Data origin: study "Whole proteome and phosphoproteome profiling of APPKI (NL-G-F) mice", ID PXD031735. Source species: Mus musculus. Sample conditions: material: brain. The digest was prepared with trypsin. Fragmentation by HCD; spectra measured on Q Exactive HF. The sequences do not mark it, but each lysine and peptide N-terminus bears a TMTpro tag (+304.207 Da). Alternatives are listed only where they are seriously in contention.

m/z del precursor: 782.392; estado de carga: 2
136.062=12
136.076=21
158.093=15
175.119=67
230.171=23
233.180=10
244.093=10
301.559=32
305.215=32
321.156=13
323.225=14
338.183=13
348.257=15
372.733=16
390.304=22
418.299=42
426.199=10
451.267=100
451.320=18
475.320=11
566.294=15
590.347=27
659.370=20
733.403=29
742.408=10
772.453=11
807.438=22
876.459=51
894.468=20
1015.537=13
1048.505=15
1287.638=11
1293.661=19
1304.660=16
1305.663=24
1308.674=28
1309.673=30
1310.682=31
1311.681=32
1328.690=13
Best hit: LGDS(+79.97)LQDLYR
Certainty: 99%
Also possible: n/a
PTMs: phosphorylation on S4
Formula: C59[13C]7H108N15[15N]2O24P
Theoretical neutral mass: 1562.7666 Da
Protein: Connector enhancer of kinase suppressor of ras 2 (Cnksr2, Q80YA9)
Precursor neutral mass: 1562.769 Da
Order not shown by the fragments: L5-Q6
Peak labels: 136.076 immonium Y, 158.093 y1-NH3, 175.119 y1, 244.093 internal QD, 305.215 cleaved tag, 321.156 y2-NH3, 338.183 y2, 390.304 a1, 418.299 b1, 451.267 y3, 475.320 b2, 566.294 y4, 590.347 b3, 659.370 b4-H3PO4, 733.403 p-H3PO4++, 772.453 b5-H3PO4, 807.438 y6, 876.459 y7-H3PO4, 1015.537 b7-H3PO4, 1048.505 y9-H3PO4